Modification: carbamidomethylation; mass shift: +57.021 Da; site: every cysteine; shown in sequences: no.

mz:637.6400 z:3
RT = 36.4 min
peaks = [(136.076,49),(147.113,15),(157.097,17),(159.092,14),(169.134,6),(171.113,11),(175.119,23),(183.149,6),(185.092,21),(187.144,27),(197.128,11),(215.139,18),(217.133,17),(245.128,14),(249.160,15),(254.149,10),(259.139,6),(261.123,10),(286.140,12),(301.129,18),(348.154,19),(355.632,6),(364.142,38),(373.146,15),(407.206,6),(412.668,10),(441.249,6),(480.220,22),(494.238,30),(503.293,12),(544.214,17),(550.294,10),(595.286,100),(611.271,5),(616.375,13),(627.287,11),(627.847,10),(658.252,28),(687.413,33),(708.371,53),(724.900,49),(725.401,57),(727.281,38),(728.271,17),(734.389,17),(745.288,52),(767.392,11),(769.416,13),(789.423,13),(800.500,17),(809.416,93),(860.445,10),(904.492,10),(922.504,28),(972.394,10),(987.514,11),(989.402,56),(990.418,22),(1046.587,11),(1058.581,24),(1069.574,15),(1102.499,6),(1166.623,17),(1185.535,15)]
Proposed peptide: HYENNSPFLTITSMTR
Reliability: almost certain, 99%
Molecular formula: C83H127N23O27S; Monoisotopic mass: 1909.8992 Da; Backbone bonds with an ion: 12 of 15; Species: Homo sapiens; Observed mass: 1909.898 Da
Annotation:
ion	m/z
Imm-Y	136.076
internal SP-CO	157.097
y1	175.119
internal SP	185.092
internal LT-CO	187.144
internal LT-H2O	197.128
internal LT	215.139
internal PF-CO	217.133
internal PF	245.128
y2-NH3	259.139
b2	301.129
b6-H2O++	364.142
b6++	373.146
y3	407.206
b7-H2O++	412.668
y4	494.238
b4	544.214
y5	595.286
b5	658.252
y6	708.371
b6-H2O	727.281
b6-NH3	728.271
b6	745.288
y7	809.416
y8-H2O	904.492
y8	922.504
b8-NH3	972.394
b8	989.402
y9	1069.574
b9	1102.499
y10	1166.623
b10-H2O	1185.535

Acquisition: The analysed material came from Homo sapiens. Experimental condition: run type: fraction series; strain: Hep3B; material: cells; health: hepatocellular carcinoma; method: Q Exactive, data-dependent LC-MS/MS; fraction: fraction 13. Tandem mass spectra were obtained by HCD.